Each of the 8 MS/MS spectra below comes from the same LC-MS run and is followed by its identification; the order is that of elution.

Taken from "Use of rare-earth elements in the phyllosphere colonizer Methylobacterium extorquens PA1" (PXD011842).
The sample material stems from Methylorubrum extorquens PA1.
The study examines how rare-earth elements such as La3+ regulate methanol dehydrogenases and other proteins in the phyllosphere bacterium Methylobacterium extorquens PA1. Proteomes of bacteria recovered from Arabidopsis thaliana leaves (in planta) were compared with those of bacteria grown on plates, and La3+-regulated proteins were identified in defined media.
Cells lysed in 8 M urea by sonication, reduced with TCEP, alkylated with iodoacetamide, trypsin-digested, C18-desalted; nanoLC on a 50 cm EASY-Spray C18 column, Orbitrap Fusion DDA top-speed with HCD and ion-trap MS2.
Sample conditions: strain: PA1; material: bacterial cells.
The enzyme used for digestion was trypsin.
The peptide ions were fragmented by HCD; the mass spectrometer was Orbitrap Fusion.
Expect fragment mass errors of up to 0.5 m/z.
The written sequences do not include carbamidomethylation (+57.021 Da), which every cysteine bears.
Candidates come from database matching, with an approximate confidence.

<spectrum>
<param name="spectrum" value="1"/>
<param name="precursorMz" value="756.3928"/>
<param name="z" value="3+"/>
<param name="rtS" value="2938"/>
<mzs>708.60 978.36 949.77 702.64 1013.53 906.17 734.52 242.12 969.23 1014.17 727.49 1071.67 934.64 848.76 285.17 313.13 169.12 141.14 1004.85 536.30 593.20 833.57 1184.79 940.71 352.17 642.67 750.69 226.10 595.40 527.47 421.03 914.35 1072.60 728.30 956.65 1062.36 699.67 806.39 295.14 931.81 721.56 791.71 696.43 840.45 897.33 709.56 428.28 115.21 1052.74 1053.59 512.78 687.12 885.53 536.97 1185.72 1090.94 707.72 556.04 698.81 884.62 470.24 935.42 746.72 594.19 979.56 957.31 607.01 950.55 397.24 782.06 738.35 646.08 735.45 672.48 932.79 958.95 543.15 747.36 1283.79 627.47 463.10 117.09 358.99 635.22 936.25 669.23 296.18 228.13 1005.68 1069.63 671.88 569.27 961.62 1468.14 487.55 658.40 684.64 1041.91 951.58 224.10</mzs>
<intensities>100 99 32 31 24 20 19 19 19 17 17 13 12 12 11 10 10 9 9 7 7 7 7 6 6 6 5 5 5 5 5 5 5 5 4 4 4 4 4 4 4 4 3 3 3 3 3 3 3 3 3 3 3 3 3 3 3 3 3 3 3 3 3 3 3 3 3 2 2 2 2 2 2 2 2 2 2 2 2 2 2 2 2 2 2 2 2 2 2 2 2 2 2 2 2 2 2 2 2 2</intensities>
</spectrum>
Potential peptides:
1. SGPAGSDDIALVLHTSGTTSRPK (0.99)
Bond coverage: 13 of 22 | Residues whose order the peaks leave open: D8-I9, A10-L11, S16-K23
Labelled peaks:
708.60 y21 3+
978.36 y19 2+
949.77 y18 2+
702.64 y21-H2O 3+
1013.53 y20 2+
906.17 y17 2+
734.52 y14 2+
242.12 b3
969.23 y19-H2O 2+
727.49 y22 3+
1071.67 y10
934.64 y9
848.76 y16 2+
285.17 a4
313.13 b4
1004.85 y20-H2O 2+
833.57 y8
1184.79 y11
642.67 y12 2+
1072.60 y10 iso1
1062.36 y21 2+
1185.72 y11 iso1
672.48 y6-NH3
1283.79 y12
117.09 a2

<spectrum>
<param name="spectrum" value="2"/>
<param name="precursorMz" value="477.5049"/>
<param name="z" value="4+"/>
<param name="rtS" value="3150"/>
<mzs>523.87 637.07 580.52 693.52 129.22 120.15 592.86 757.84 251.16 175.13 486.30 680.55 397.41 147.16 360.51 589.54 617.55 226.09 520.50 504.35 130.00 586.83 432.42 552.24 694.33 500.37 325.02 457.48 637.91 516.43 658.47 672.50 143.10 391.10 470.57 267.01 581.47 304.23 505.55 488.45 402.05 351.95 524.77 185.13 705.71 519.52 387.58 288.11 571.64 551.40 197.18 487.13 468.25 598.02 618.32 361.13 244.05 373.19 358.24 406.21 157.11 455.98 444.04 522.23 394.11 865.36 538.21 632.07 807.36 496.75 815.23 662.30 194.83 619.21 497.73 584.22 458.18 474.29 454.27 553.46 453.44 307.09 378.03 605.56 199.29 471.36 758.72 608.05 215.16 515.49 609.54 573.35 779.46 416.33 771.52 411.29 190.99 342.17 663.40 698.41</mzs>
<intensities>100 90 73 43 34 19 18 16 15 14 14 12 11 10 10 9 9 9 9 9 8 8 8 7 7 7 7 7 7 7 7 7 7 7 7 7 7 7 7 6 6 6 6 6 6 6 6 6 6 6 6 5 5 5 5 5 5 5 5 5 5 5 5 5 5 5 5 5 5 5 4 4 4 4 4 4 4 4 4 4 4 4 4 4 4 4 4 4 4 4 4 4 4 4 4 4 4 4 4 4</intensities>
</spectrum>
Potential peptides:
1. MFDKILIANRGEIACR (0.99)
Bond coverage: 6 of 15 | Residues whose order the peaks leave open: M1-D3, I7-I13, A14-C15
Labelled peaks:
523.87 y9 2+ or b9 2+
637.07 y11 2+
580.52 y10 2+
693.52 y12 2+
120.15 imm(F)
592.86 y15 3+ or b10-H2O 2+
757.84 y13 2+
251.16 a2
175.13 y1
504.35 b4-H2O
406.21 y3
522.23 b4
394.11 b3

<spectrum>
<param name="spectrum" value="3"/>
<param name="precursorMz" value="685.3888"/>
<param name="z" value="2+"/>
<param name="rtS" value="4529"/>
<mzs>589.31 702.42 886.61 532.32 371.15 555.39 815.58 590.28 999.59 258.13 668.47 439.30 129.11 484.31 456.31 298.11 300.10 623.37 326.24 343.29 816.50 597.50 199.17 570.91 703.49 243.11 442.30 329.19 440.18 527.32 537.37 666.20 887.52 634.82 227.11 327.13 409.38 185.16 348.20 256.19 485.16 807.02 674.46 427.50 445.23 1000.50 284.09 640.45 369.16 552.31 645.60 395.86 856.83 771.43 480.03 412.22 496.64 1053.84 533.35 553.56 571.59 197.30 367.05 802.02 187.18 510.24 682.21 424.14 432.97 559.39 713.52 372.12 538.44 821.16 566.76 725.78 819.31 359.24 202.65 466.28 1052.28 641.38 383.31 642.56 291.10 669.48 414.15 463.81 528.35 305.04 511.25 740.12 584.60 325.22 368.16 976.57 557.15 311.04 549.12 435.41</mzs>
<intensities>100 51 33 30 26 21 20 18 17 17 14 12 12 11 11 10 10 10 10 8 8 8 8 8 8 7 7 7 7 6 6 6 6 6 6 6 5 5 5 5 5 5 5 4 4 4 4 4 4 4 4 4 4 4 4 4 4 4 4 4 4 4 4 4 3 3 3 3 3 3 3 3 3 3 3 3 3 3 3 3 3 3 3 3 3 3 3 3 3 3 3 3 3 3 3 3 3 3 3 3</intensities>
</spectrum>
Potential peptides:
1. AGELLALLGPSGSGK (0.99)
Bond coverage: 9 of 14 | Residues whose order the peaks leave open: A1-G2, P10-S11, G12-K15
Labelled peaks:
589.31 y7
702.42 y8
886.61 y10
532.32 y6
371.15 b4
555.39 b6
815.58 y9
590.28 y7 iso1
999.59 y11
258.13 b3
668.47 b7
129.11 b2
484.31 b5
456.31 a5
816.50 y9 iso1
703.49 y8 iso1
527.32 a6
537.37 b6-H2O
887.52 y10 iso1
348.20 y4
485.16 b5 iso1
1000.50 y11 iso1
533.35 y6 iso1
187.18 y2-NH3
372.12 b4 iso1
466.28 b5-H2O
669.48 b7 iso1

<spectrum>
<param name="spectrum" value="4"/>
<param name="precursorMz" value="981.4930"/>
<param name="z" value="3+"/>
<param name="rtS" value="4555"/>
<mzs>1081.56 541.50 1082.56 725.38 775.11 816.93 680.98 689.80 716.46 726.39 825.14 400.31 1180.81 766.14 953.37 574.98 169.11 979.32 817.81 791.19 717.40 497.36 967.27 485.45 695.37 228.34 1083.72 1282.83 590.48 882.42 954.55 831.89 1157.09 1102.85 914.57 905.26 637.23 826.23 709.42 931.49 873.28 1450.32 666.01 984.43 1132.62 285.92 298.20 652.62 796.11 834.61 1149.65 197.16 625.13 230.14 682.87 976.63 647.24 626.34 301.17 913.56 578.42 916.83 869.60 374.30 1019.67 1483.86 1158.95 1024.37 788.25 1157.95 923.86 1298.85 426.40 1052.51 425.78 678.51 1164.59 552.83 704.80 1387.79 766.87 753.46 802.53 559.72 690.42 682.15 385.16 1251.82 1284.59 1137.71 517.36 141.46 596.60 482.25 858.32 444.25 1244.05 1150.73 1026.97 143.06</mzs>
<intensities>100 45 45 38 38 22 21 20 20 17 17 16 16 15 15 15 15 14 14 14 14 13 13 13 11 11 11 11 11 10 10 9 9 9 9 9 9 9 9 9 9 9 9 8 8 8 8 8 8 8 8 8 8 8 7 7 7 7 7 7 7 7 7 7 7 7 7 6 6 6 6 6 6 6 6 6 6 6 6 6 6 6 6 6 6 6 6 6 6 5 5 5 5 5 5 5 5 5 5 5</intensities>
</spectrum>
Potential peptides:
1. ETAESHLGQPVTQAVITVPAYFNDAQR (0.98)
Bond coverage: 11 of 26 | Species: Methylorubrum extorquens | Residues whose order the peaks leave open: E1-Q9, P10-V11, T12-Q13, Y21-D24, A25-R27
Labelled peaks:
1081.56 y9
541.50 y9 2+
1082.56 y9 iso1
725.38 b14 2+
775.11 b15 2+
680.98 b13-H2O 2+
689.80 b13 2+
716.46 b14-H2O 2+
1180.81 y10
766.14 b15-H2O 2+
953.37 b9
882.42 b17 2+
954.55 b9 iso1
831.89 b16 2+
637.23 b6-H2O
931.49 b18 2+
984.43 y8
1132.62 b11-NH3
1149.65 b11
913.56 y7
374.30 y3
1150.73 b11 iso1

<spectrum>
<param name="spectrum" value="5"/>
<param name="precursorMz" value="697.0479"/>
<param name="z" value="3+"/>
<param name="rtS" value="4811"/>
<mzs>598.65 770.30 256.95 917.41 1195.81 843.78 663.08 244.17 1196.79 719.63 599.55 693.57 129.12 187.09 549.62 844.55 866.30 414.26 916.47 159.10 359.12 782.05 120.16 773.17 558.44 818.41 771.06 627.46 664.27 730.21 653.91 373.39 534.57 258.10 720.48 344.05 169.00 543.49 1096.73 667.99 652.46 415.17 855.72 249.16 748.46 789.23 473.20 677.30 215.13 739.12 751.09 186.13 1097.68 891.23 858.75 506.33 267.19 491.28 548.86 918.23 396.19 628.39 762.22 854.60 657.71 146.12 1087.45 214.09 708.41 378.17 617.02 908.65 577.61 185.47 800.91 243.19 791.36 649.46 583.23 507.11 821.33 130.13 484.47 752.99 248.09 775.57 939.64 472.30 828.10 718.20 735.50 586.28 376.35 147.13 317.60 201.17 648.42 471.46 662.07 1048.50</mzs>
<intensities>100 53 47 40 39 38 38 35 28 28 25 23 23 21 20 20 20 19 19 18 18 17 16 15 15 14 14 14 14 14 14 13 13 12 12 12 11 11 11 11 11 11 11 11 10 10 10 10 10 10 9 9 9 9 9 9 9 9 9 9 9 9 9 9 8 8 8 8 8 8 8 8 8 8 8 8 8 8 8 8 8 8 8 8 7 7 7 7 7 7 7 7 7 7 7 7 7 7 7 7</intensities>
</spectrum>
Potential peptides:
1. AGQFFTIEPMINLGRPAVK (0.99)
Bond coverage: 10 of 18 | Species: Methylorubrum extorquens | Residues whose order the peaks leave open: A1-Q3, P9-M10, N12-L13, G14-R15, P16-K19
Labelled peaks:
598.65 y11 2+
770.30 y14 2+
256.95 b3
917.41 y16 2+
1195.81 y11
843.78 y15 2+
663.08 y12 2+
1196.79 y11 iso1
719.63 y13 2+
129.12 b2 or y1-H2O
414.26 y4
120.16 imm(F)
627.46 y6
652.46 b6
748.46 b7-NH3
396.19 y4-H2O
854.60 y8
484.47 y9 2+

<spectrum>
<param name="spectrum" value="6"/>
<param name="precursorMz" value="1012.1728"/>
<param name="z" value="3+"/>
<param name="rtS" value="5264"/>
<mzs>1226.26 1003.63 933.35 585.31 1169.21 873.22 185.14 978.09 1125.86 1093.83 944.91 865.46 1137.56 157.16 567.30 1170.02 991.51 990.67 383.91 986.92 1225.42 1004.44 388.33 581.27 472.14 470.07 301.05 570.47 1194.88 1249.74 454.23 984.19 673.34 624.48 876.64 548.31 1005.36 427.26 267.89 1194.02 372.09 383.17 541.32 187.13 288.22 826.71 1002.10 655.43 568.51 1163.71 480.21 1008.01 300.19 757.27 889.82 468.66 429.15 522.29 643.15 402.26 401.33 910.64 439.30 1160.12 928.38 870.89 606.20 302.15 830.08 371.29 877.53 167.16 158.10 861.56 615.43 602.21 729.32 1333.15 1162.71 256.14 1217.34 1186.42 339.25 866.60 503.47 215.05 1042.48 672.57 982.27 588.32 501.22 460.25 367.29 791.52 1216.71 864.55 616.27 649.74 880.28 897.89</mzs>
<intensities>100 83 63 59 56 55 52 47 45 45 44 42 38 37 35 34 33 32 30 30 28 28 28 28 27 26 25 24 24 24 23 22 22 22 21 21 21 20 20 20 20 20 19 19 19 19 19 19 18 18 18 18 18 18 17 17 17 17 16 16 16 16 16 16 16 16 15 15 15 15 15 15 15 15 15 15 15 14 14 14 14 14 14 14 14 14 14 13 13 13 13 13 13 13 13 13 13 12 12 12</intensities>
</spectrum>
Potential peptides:
1. ALADTIISGGYDITSGGTDNHLM(ox)LVDLQK (0.99)
Bond coverage: 11 of 28 | Species: Methylorubrum extorquens | Residues whose order the peaks leave open: A1-L2, D4-T5, G9-Y11, D12-I13, T14-L24, L27-K29
Labelled peaks:
585.31 b6
1169.21 y22 2+
873.22 y16 2+
185.14 b2
1125.86 y21 2+
157.16 a2
567.30 b6-H2O
986.92 y18 2+
388.33 y3
472.14 b5
454.23 b5-H2O
371.29 b4 or y3-NH3
167.16 b2-H2O
602.21 y5
256.14 b3
503.47 y4

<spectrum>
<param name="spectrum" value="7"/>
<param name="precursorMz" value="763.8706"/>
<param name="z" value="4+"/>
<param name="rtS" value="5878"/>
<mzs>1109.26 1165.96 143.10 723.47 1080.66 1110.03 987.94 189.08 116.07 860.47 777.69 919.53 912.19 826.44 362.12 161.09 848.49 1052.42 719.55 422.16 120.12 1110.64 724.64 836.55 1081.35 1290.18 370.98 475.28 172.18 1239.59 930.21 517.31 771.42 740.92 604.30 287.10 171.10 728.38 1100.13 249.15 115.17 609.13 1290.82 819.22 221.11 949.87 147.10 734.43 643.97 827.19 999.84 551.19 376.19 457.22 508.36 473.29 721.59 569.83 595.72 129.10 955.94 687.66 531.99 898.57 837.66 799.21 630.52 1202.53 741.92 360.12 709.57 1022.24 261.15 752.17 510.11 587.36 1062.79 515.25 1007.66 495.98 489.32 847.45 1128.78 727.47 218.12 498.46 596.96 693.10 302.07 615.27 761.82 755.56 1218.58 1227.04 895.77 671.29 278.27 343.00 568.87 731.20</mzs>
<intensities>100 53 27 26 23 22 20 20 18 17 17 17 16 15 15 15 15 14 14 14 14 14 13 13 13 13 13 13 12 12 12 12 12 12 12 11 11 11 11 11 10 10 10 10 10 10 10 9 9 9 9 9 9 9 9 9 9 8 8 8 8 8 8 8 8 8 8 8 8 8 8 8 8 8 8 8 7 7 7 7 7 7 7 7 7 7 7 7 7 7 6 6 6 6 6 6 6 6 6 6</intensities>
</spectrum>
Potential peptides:
1. STNGDTFLGGEDFDNRVVEYLTAEFKK (0.99)
Bond coverage: 16 of 26 | Species: Methylorubrum extorquens | Residues whose order the peaks leave open: S1-T2, N3-G4, F7-G9, N15-V18, E19-Y20, T22-A23, F25-K26
Labelled peaks:
1109.26 y19 2+ or b20 2+
1165.96 y20 2+ or b21 2+
723.47 y6
1080.66 y18 2+
987.94 y16 2+
189.08 b2
860.47 y22 3+
161.09 a2
1052.42 y17 2+
422.16 y3
120.12 imm(F)
1110.64 y9-H2O
724.64 y6 iso1
836.55 y7
475.28 b5
1239.59 y21 2+
930.21 y15 2+
604.30 y5-H2O
171.10 b2-H2O
1100.13 b20-H2O 2+ or y19-H2O 2+
147.10 y1
551.19 y4
457.22 b5-H2O
837.66 y7 iso1
799.21 y13 2+
360.12 b4
1128.78 y9
671.29 b13 2+

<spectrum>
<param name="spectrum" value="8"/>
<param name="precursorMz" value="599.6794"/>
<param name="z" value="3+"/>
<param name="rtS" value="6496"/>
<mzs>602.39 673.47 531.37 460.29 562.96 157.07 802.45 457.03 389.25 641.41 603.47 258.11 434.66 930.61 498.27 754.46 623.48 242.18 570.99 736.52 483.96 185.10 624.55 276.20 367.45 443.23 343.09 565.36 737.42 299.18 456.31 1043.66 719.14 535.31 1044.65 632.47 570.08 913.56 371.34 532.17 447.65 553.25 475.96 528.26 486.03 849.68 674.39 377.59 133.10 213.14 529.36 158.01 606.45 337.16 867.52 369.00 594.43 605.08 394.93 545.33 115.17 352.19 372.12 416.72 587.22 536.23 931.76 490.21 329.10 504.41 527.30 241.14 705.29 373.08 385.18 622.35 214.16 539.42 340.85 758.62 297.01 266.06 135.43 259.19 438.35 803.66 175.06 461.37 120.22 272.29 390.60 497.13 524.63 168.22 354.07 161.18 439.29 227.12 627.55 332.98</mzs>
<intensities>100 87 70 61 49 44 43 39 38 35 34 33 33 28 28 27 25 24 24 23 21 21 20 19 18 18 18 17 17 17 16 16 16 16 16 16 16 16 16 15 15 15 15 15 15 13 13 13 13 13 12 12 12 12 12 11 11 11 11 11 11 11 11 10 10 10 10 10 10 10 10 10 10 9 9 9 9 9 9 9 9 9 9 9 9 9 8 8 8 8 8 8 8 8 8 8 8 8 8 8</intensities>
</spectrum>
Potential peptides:
1. ALGTLNAILQEAAAALTR (0.99)
Bond coverage: 14 of 17 | Residues whose order the peaks leave open: A1-L2, T4-L5, N6-A7
Labelled peaks:
602.39 y6
673.47 y7
531.37 y5
460.29 y4
562.96 b11 2+
157.07 a2 or y1-H2O
802.45 y8
389.25 y3
641.41 b7
603.47 y6 iso1
434.66 b9 2+
930.61 y9
754.46 b8
242.18 b3
185.10 b2
276.20 y2
456.31 b5
1043.66 y10
674.39 y7 iso1
867.52 b9
931.76 y9 iso1
175.06 y1
461.37 y4 iso1